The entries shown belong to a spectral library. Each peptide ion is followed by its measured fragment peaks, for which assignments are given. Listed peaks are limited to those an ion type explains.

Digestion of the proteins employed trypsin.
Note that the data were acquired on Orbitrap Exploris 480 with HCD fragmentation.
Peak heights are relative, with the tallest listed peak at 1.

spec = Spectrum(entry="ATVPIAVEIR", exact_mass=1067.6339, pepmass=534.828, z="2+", mass_to_charge=np.array([102.056,155.082,169.134,173.094,175.121,183.151,197.130,211.145,254.151,282.183,288.206,399.250,417.246,448.790,516.316,587.355,700.441,797.492,896.568]), intensity=np.array([0.03,0.07,0.14,0.10,0.10,0.23,0.06,0.09,0.15,0.04,0.08,0.39,0.07,0.04,0.10,0.50,0.18,1.00,0.06]), label=["imm E","b2-18","VP-28 internal","b2","y1","PI-28 internal","VP internal","PI internal","b3-18","PIA internal","y2","y7(2+)","y3","y8(2+)","y4","y5","y6","y7","y8"])
Confidence: confident

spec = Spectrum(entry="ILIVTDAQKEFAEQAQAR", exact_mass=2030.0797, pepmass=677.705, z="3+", mass_to_charge=np.array([101.108,175.120,199.182,227.177,340.259,573.313,589.308,688.854,702.358,746.369,773.396,796.892,846.426,894.448,902.970,920.465,959.514,1049.509,1177.605]), intensity=np.array([0.15,0.08,0.83,1.00,0.17,0.19,0.09,0.16,0.25,0.21,0.30,0.61,0.63,0.10,0.77,0.32,0.19,0.39,0.23]), label=["imm K","y1","a2","b2","b3","y5","y10(2+)","y12(2+)","y6","y13(2+)","y7","y14(2+)","y15(2+)","y16-17(2+)","y16(2+)","y8","y17(2+)","y9","y10"])
Confidence: confident

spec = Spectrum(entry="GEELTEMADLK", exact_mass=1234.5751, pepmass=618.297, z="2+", mass_to_charge=np.array([102.055,129.102,130.087,147.113,159.077,187.072,260.198,288.120,316.114,375.224,446.261,577.301,706.343,807.396,920.478,1049.526]), intensity=np.array([0.24,0.24,0.09,0.28,0.59,0.99,0.30,0.16,0.51,0.11,0.17,0.28,0.27,1.00,0.38,0.23]), label=["imm E","y1-18","y1-17","y1","a2","b2","y2","a3","b3","y3","y4","y5","y6","y7","y8","y9"])
Confidence: confident